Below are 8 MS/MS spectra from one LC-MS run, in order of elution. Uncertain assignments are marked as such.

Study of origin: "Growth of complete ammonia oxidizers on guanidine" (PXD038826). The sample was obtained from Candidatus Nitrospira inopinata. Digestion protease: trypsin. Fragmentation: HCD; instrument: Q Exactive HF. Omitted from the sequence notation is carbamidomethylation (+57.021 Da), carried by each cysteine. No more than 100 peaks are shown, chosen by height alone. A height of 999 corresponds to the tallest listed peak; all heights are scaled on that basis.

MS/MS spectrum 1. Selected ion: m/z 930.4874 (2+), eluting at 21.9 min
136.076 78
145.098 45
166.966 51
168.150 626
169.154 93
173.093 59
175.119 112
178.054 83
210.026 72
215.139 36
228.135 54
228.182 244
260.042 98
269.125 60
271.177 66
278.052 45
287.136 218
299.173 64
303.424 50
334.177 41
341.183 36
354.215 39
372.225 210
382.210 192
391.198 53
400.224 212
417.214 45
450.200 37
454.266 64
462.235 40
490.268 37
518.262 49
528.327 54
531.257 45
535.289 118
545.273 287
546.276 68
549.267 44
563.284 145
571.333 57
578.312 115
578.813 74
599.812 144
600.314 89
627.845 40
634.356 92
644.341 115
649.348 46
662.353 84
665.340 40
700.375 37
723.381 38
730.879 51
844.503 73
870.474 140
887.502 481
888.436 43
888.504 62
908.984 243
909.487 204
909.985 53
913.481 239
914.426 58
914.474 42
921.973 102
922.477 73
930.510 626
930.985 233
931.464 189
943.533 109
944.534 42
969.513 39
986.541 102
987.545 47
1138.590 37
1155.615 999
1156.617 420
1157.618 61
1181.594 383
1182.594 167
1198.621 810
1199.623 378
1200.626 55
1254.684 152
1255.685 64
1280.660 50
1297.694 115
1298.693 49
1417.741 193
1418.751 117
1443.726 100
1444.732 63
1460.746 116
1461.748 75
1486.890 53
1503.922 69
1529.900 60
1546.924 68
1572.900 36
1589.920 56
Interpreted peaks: no assignments
Candidate sequences: no reliable match
Observed mass: 1858.960 Da

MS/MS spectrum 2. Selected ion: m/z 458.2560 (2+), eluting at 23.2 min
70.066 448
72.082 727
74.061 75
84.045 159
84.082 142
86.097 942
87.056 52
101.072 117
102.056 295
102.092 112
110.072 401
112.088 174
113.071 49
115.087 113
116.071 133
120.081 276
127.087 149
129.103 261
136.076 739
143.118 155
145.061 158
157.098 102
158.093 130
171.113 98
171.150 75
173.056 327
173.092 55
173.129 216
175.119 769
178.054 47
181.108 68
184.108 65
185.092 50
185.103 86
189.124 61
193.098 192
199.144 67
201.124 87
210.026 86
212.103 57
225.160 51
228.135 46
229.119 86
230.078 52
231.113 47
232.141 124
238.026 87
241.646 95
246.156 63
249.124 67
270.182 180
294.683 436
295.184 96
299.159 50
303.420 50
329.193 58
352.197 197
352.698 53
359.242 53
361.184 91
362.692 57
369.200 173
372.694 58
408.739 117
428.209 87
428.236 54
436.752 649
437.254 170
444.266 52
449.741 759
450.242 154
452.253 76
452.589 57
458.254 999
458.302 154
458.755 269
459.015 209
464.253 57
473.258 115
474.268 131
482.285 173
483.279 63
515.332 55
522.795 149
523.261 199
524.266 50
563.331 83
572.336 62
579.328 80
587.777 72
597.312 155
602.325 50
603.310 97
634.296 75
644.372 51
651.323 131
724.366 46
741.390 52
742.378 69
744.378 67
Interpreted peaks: 175.119 (y1), 361.184 (y3), 474.268 (y4), 603.310 (y5), 157.098 (b1), 741.390 (b6), 158.093 (y1-NH3), 724.366 (b6-NH3), 129.103 (a1), 449.741 (precursor-NH3²⁺), 458.254 (precursor²⁺), 84.045 (E-H2O immonium), 86.097 (L/I immonium), 102.056 (E immonium), 112.088 (R-NH3 immonium), 450.242 (precursor-NH3²⁺ iso1), 458.755 (precursor²⁺ iso1)
Candidate sequences:
* [Carbamyl]-LRELGER [0.65]
Observed mass: 914.497 Da

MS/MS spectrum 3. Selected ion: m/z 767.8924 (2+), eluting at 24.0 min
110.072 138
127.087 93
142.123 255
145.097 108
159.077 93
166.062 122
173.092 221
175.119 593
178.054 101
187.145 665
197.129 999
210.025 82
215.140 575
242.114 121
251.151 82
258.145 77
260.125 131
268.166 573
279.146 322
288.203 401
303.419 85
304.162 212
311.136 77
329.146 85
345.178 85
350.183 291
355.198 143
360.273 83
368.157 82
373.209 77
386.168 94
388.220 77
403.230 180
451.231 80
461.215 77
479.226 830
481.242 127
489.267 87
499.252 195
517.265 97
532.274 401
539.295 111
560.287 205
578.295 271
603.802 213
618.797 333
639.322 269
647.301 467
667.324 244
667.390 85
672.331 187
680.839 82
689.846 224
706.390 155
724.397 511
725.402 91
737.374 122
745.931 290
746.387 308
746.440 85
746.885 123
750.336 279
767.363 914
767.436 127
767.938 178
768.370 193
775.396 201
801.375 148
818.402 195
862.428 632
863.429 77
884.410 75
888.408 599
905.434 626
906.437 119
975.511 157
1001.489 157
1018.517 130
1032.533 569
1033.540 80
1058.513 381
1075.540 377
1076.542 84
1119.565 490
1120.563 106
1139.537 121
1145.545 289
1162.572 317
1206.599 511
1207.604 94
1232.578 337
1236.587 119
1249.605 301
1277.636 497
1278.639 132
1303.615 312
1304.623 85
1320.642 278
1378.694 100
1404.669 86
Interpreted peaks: no assignments
Candidate sequences: unidentified
Observed mass: 1533.770 Da

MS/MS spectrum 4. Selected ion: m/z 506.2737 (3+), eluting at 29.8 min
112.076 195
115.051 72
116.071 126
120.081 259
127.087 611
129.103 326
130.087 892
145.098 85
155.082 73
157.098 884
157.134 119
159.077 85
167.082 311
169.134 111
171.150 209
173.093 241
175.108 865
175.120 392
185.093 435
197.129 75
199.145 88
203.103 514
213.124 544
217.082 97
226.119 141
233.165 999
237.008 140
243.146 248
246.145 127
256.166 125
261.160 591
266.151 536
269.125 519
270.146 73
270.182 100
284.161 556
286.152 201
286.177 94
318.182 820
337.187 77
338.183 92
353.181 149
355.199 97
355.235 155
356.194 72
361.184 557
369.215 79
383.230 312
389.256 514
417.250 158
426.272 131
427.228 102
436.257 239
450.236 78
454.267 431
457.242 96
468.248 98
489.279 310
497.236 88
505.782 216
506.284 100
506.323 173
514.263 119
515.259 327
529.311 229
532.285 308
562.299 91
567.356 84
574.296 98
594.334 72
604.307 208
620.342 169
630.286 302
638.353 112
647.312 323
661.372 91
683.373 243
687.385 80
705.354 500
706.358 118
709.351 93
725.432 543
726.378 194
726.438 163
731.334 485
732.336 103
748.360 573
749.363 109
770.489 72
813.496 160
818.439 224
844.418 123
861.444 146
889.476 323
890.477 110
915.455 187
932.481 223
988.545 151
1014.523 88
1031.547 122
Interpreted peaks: 175.120 (y1), 361.184 (y3), 532.285 (y4), 647.312 (y5), 748.360 (y6), 861.444 (y7), 932.481 (y8), 1031.547 (y9), 203.103 (b2), 286.152 (y2-H2O), 515.259 (y4-NH3), 630.286 (y5-NH3), 731.334 (y6-NH3), 844.418 (y7-NH3), 915.455 (y8-NH3), 1014.523 (y9-NH3), 185.093 (b2-H2O), 468.248 (b5-H2O), 638.353 (b7-H2O), 175.108 (a2), 266.151 (int(PSV-H2O)), 270.182 (int(VVA)), 284.161 (int(PSV)), 286.177 (int(SVV)), 383.230 (int(PSVV)), 454.267 (int(PSVVA)), 732.336 (y6-NH3 iso1), 749.363 (y6 iso1)
Candidate sequences:
* TTPSVVAITDK[Carbamyl]GER [0.90]
PTMs: carbamylation on K11
Formula: C63H109N19O24
Precursor error: +6.6 ppm
Intensity explained: 35%
Observed mass: 1515.799 Da
Order taken from the database: P3-V5, G12-E13

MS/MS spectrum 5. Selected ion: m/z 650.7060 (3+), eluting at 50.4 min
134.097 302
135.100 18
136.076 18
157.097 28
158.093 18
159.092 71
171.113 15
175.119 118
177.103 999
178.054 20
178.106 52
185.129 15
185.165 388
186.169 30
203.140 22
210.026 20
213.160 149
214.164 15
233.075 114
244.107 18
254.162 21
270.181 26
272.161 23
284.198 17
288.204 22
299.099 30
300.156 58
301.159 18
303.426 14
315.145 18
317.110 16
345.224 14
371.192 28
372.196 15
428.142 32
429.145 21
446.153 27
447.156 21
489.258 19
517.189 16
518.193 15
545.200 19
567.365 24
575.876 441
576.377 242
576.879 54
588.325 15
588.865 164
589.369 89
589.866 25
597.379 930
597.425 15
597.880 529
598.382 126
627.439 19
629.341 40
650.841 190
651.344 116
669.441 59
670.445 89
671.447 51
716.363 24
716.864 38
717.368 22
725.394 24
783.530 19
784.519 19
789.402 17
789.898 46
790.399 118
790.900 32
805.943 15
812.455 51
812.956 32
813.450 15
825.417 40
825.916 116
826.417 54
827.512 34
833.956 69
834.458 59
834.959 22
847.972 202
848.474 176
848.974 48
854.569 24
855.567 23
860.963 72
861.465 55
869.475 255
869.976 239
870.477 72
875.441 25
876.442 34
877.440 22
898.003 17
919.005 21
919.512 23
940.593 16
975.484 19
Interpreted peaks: 175.119 (y1), 288.204 (y2), 345.224 (y3), 827.512 (y7), 940.593 (y8), 597.379 (y10²⁺), 833.956 (y14²⁺), 869.475 (y15²⁺), 919.005 (y16²⁺), 213.160 (b2), 284.198 (b3), 158.093 (y1-NH3), 588.865 (y10-NH3²⁺), 860.963 (y15-NH3²⁺), 185.165 (a2), 315.145 (int(AGW)), 159.092 (W immonium), 186.169 (a2 iso1), 214.164 (b2 iso1), 589.369 (y10-NH3²⁺ iso1), 589.866 (y10-NH3²⁺ iso2), 597.880 (y10²⁺ iso1), 598.382 (y10²⁺ iso2), 834.458 (y14²⁺ iso1), 834.959 (y14²⁺ iso2), 861.465 (y15-NH3²⁺ iso1), 869.976 (y15²⁺ iso1), 870.477 (y15²⁺ iso2), 919.512 (y16²⁺ iso1)
Candidate sequences:
* LVAGWDDPRLPTLK[Carbamyl]GLR [0.70]
Observed mass: 1949.096 Da

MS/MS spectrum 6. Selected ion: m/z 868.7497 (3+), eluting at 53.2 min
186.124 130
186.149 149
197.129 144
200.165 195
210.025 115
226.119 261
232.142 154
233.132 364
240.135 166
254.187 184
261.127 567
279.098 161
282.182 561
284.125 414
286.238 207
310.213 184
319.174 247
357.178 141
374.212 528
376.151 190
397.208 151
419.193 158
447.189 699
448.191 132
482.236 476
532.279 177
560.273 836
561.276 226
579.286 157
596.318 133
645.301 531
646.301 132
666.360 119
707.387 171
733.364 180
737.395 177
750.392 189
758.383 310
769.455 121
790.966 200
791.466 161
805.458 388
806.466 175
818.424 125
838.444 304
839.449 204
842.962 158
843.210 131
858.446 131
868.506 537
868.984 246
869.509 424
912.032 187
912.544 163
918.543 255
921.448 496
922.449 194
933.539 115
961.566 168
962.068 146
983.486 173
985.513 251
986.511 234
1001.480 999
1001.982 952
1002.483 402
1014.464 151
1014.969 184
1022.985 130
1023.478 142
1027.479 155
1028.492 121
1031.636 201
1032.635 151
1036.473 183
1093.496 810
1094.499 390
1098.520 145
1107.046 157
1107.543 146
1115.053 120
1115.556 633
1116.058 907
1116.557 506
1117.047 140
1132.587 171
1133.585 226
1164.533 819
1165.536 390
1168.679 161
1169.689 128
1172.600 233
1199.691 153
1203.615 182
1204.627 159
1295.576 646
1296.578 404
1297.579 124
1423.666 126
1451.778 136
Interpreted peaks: 232.142 (y2), 319.174 (y3), 482.236 (y4), 645.301 (y5), 758.383 (y6), 921.448 (y7), 1036.473 (y8), 1093.496 (y9), 1164.533 (y10), 1295.576 (y11), 1022.985 (y19²⁺), 1115.053 (y21²⁺), 279.098 (b2), 376.151 (b3), 447.189 (b4), 560.273 (b5), 1014.464 (y19-NH3²⁺), 1423.666 (b14-NH3), 419.193 (a4), 532.279 (a5), 240.135 (int(PAA)), 282.182 (int(PAI)), 284.125 (int(DPA)), 397.208 (int(DPAI)), 448.191 (b4 iso1), 561.276 (b5 iso1), 646.301 (y5 iso1), 922.449 (y7 iso1), 1014.969 (y19-NH3²⁺ iso1), 1023.478 (y19²⁺ iso1), 1094.499 (y9 iso1), 1165.536 (y10 iso1), 1296.578 (y11 iso1), 1297.579 (y11 iso2)
Candidate sequences:
* YDPAIPAAGGPQK[Carbamyl]MAGDYLYYSGR [0.40]
Observed mass: 2603.227 Da

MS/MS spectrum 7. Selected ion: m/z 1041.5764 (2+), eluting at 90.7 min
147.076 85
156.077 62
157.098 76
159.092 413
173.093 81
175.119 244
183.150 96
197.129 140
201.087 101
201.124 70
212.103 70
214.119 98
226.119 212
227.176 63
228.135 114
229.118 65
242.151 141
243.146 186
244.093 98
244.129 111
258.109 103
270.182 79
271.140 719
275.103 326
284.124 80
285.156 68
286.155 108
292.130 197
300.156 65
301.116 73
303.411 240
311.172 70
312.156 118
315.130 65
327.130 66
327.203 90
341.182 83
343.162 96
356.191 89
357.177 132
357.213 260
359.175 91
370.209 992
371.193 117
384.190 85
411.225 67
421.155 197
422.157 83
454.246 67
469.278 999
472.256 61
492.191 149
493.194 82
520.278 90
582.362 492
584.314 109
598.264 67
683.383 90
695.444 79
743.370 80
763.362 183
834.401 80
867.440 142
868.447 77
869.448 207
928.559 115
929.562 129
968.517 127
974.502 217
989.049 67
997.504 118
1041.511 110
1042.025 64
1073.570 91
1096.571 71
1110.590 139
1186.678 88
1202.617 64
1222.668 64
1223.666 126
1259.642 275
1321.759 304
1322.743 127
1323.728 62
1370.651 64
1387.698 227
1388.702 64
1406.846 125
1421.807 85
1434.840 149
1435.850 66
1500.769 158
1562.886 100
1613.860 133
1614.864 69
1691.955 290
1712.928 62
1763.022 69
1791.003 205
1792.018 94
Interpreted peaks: 292.130 (y2), 974.502 (y8), 1073.570 (y9), 1202.617 (y10), 1259.642 (y11), 1387.698 (y12), 1500.769 (y13), 1613.860 (y14), 1712.928 (y15), 271.140 (b3), 370.209 (b4), 469.278 (b5), 582.362 (b6), 695.444 (b7), 1321.759 (b13), 1434.840 (b14), 1562.886 (b15), 1691.955 (b16), 1791.003 (b17), 989.049 (b18²⁺), 743.370 (y6-H2O), 1370.651 (y12-NH3), 243.146 (a3), 1406.846 (a14), 1763.022 (a17), 157.098 (int(GV)), 201.124 (int(EV-CO)), 227.176 (int(LL)), 229.118 (int(EV)), 242.151 (int(LQ)), 258.109 (int(QE)), 286.155 (int(VW)), 315.130 (int(QGE)), 343.162 (int(GEVG)), 357.177 (int(QEV)), 371.193 (int(IQE)), 159.092 (W immonium), 1388.702 (y12 iso1), 1435.850 (b14 iso1), 1614.864 (y14 iso1), 1792.018 (b17 iso1)
Candidate sequences:
* [Carbamyl]-AGVVVLLQGEVGRIQEVWS [0.90]
PTMs: carbamylation on the N-terminus
Formula: C93H152N26O28
Precursor error: +5.4 ppm
Intensity explained: 55%
Observed mass: 2081.138 Da
Order taken from the database: A1-V3, G12-R13

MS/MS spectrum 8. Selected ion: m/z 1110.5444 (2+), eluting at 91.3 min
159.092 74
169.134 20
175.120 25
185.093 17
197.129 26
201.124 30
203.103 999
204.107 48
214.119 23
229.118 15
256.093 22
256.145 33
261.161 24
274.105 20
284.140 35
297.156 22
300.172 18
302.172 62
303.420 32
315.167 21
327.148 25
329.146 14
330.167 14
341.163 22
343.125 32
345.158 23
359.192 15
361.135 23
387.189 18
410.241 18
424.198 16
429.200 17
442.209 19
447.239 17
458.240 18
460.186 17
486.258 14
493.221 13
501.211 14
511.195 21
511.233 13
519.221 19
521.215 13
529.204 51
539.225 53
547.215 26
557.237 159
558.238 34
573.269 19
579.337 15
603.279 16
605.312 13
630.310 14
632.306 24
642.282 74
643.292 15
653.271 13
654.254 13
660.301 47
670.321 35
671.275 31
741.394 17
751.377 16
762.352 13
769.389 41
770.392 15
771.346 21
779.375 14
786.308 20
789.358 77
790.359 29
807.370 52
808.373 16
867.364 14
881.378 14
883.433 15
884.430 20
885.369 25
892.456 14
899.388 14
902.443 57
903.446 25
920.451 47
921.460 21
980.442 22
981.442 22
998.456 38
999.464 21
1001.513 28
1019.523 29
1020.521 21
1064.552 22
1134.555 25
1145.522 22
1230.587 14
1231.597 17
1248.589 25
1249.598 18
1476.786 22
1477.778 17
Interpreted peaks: 203.103 (y2), 302.172 (y3), 361.135 (b4), 547.215 (b5), 660.301 (b6), 807.370 (b7), 920.451 (b8), 1019.523 (b9), 1134.555 (b10), 1248.589 (b11), 185.093 (y2-H2O), 343.125 (b4-H2O), 529.204 (b5-H2O), 642.282 (b6-H2O), 789.358 (b7-H2O), 902.443 (b8-H2O), 1001.513 (b9-H2O), 1230.587 (b11-H2O), 519.221 (a5), 632.306 (a6), 779.375 (a7), 892.456 (a8), 169.134 (int(VP-CO)), 197.129 (int(VP)), 201.124 (int(DI-CO)), 229.118 (int(DI)), 256.093 (int(DGT-H2O)), 256.145 (int(PW-CO)), 261.161 (int(LF)), 274.105 (int(DGT)), 284.140 (int(PW)), 300.172 (int(WL)), 327.148 (int(GTW-H2O)), 329.146 (int(VDN)), 330.167 (int(TDI)), 341.163 (int(PWG)), 345.158 (int(GTW)), 387.189 (int(GTDI)), 442.209 (int(PWGT)), 447.239 (int(WLF)), 458.240 (int(GTWL)), 460.186 (int(DGTW)), 557.237 (int(PWGTD)), 670.321 (int(PWGTDI)), 159.092 (W immonium), 204.107 (y2 iso1), 558.238 (int(PWGTD) iso1), 643.292 (b6-H2O iso1), 790.359 (b7-H2O iso1), 808.373 (b7 iso1), 903.446 (b8-H2O iso1), 921.460 (b8 iso1), 1020.521 (b9 iso1), 1231.597 (b11-H2O iso1), 1249.598 (b11 iso1)
Candidate sequences:
* SDGTWLFLVDNPWGTDIVPS via the M+1 peak [0.99]
PTMs: none
Formula: C103H147N23O32
Intensity explained: 75%
Observed mass: 2219.074 Da (M+1 peak)
Order taken from the database: S1-T4, P12-I17, P19-S20